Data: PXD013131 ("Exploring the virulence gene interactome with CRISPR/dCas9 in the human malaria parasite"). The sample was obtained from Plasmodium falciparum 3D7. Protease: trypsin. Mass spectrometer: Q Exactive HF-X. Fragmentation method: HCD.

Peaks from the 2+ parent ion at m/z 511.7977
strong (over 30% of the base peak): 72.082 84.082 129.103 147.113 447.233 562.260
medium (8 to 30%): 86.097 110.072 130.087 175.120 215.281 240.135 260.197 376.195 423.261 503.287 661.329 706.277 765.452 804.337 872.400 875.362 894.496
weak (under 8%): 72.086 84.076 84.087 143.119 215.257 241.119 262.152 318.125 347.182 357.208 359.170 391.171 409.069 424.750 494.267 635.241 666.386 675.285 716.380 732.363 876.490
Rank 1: KEVKDYLK
Certainty: 99%
Modifications: none; Elemental formula: C47H79N11O14; Calculated mass: 1021.5808 Da; Cleavages seen: 6 of 7; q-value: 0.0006; Source protein: Elongation factor 1-alpha (PF3D7_1357000, Q8I0P6); Location: 170-177; Taxon: Plasmodium falciparum; Observed mass: 1021.581 Da; Residues whose order the peaks leave open: K4-D5
Assignments: {"72.082": "V immonium", "84.082": "K-NH3 immonium", "86.097": "L/I immonium", "129.103": "y1-H2O", "130.087": "y1-NH3", "147.113": "y1", "240.135": "b2-H2O", "241.119": "b2-NH3", "260.197": "y2", "423.261": "y3", "503.287": "precursor-NH3²⁺", "666.386": "y5", "765.452": "y6", "876.490": "b7", "894.496": "y7"}